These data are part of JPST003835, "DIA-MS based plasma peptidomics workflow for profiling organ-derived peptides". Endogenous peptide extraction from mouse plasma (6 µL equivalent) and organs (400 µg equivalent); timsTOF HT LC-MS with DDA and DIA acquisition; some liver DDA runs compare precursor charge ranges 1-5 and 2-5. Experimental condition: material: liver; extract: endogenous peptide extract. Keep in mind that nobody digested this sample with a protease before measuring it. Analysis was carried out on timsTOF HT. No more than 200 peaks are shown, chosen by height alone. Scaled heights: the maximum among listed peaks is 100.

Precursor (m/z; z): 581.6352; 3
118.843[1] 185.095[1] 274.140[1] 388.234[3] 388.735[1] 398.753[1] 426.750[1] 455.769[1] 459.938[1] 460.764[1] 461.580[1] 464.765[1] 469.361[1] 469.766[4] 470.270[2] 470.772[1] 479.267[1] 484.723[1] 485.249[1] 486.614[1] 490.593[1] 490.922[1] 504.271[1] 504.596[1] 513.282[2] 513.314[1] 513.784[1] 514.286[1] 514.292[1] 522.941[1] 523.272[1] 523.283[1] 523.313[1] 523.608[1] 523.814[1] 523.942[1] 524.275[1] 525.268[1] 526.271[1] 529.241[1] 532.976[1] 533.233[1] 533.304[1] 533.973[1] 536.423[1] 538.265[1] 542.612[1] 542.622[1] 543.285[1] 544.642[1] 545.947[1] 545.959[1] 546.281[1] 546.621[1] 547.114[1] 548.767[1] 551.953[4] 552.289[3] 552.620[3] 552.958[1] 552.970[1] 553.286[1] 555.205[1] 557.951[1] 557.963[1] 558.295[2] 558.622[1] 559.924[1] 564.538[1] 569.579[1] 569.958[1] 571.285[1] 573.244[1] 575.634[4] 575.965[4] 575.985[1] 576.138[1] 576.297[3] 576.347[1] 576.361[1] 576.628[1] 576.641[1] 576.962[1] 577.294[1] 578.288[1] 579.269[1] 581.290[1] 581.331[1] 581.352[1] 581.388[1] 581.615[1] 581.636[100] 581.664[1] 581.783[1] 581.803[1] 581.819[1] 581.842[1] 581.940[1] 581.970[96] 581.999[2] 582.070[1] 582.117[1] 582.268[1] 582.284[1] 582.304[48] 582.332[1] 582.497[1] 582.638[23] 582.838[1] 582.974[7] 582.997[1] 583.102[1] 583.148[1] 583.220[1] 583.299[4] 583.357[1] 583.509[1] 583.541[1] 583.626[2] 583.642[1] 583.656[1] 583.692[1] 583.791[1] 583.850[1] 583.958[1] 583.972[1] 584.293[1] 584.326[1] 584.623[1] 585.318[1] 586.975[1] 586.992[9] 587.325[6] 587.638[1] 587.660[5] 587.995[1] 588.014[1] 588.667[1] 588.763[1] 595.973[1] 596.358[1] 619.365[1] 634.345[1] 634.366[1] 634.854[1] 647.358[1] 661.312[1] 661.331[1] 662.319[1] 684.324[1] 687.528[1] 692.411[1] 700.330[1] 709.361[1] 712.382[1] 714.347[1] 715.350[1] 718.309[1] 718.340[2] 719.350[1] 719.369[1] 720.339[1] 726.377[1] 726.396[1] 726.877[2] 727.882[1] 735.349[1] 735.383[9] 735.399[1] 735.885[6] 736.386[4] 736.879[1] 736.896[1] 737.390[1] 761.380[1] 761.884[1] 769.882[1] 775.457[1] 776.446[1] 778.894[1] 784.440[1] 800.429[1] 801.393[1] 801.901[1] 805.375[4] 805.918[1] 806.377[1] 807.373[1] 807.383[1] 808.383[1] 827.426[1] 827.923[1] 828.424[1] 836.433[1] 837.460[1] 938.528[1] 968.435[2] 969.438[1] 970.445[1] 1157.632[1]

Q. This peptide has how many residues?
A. 17 residues in total.

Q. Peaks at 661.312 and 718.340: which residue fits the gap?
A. A residue mass of 57.021, that of glycine (G), matches the observed gap of 57.028.

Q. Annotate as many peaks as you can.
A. 274.14 y3; 661.31 y7; 718.34 y8; 805.38 y9; 968.44 y10; 484.72 y10^2; 548.77 y11^2; 726.38 y14^2; 552.62 y16^3; 647.36 b6; 775.46 b7; 388.23 b7^2; 938.53 b8; 469.77 b8^2; 513.28 b9^2; 634.35 b12^2; 735.38 b14^2; 827.43 b16^2; 700.33 y8-18; 460.76 b8-18^2; 504.27 b9-18^2; 726.88 b14-17^2; 575.63 parent-18^3; 581.64 parent^3; 388.74 b7^2 iso1; 470.27 b8^2 iso1; 470.77 b8^2 iso2; 513.78 b9^2 iso1; 514.29 b9^2 iso2; 552.96 y16^3 iso1; 575.97 parent-18^3 iso1; 576.30 parent-18^3 iso2; 576.63 parent-18^3 iso3; 662.32 y7 iso1; 735.89 b14^2 iso1; 736.39 b14^2 iso2; 806.38 y9 iso1; 807.38 y9 iso2; 808.38 y9 iso3; 827.92 b16^2 iso1; 828.42 b16^2 iso2; 969.44 y10 iso1; 970.45 y10 iso2

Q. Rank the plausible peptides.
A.
  SGFRKAKYSGGKSDPSA (prob. 99%)